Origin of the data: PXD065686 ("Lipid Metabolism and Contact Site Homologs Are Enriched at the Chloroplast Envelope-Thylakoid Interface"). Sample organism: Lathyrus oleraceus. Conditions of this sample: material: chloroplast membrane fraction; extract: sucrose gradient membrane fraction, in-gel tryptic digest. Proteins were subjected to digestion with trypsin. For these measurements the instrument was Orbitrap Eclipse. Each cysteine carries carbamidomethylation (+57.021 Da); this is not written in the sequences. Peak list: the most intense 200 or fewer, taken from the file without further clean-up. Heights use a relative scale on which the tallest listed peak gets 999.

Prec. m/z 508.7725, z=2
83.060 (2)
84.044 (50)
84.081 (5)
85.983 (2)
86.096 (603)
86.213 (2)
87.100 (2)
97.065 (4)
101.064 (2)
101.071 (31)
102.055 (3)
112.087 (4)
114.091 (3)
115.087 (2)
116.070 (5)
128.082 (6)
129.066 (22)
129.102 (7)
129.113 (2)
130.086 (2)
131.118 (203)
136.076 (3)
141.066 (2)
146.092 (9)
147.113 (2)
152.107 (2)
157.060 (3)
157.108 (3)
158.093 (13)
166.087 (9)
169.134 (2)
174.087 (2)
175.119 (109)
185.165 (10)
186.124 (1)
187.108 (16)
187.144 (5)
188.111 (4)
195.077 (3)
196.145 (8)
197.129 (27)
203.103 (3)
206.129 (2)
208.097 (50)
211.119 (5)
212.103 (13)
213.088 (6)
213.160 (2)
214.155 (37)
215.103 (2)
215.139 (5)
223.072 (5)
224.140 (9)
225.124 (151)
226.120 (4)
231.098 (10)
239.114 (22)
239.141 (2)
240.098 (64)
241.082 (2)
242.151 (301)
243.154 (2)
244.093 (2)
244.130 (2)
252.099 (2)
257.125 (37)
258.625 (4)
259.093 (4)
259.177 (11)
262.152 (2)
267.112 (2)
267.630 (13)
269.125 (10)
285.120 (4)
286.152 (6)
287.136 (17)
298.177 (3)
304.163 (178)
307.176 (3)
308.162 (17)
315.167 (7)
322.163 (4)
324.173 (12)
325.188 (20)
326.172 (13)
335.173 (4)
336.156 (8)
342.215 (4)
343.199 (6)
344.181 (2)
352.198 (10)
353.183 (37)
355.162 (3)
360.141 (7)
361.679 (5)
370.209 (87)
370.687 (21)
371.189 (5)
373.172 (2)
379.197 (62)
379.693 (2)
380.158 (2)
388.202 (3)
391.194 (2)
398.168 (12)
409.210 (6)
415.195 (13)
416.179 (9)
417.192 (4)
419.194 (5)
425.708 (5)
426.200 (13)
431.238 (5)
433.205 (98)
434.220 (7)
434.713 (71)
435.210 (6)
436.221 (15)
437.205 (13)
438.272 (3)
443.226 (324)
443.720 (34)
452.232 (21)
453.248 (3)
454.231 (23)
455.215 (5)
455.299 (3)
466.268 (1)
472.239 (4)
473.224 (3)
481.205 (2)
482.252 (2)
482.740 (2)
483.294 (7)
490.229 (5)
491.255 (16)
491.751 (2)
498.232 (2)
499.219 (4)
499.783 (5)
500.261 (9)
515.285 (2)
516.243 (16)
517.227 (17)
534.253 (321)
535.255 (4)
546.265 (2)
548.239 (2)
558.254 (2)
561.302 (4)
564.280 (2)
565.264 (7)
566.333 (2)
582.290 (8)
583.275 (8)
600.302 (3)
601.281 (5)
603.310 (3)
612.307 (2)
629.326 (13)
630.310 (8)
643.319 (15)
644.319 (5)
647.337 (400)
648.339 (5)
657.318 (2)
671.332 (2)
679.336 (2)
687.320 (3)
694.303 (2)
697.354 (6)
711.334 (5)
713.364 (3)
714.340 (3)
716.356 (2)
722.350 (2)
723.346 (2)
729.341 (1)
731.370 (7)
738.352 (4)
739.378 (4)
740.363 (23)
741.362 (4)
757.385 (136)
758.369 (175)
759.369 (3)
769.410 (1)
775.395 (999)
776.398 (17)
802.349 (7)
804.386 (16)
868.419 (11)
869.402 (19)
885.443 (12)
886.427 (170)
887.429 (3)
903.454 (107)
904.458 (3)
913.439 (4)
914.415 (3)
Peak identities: 84.044: immonium E-H2O, 86.096: immonium L/I, 87.100: immonium L/I M+1, 101.071: immonium Q, 102.055: immonium E, 112.087: immonium R-NH3, 129.113: immonium R, 157.108: y1-H2O+, 158.093: y1-NH3+, 175.119: y1+, 187.144: int LT-CO, 197.129: int LT-H2O, 203.103: int TE-CO, 213.088: int TE-H2O, 214.155: a2+, 215.139: int LT, 224.140: b2-H2O+, 225.124: b2-NH3+, 231.098: int TE, 241.082: int EE-H2O, 242.151: b2+, 243.154: b2+ M+1, 257.125: int QQ, 258.625: y4-H2O++, 259.093: int EE, 267.630: y4++, 286.152: y2-H2O+, 287.136: y2-NH3+, 304.163: y2+, 315.167: y5-H2O++, 324.173: y5++, 325.188: int QLT-H2O, 326.172: int LTE-H2O, 342.215: a3+, 343.199: int QLT, 344.181: int LTE, 352.198: b3-H2O+, 353.183: b3-NH3+, 360.141: int TEE, 370.209: b3+, 379.197: y6-H2O++, 379.693: y6-NH3++, 388.202: y6++, 415.195: y3-H2O+, 416.179: y3-NH3+, 433.205: y3+, 443.226: y7-H2O++, 443.720: y7-NH3++, 452.232: y7++, 455.299: a4+, 466.268: b4-NH3+, 472.239: int QLTE, 473.224: int LTEE, 483.294: b4+, 500.261: prec-NH3++, 516.243: y4-H2O+, 517.227: y4-NH3+, 534.253: y4+, 535.255: y4+ M+1, 566.333: b5-H2O+, 629.326: y5-H2O+, 630.310: y5-NH3+, 647.337: y5+, 648.339: y5+ M+1, 757.385: y6-H2O+, 758.369: y6-NH3+, 759.369: y6-NH3+ M+1, 775.395: y6+, 776.398: y6+ M+1, 885.443: y7-H2O+, 886.427: y7-NH3+, 887.429: y7-NH3+ M+1, 903.454: y7+, 904.458: y7+ M+1
Leading candidate: IQQLTEER, 99%
Theoretical neutral mass: 1015.5298 Da; Intensity explained: 82%; Backbone bonds with an ion: 7 of 7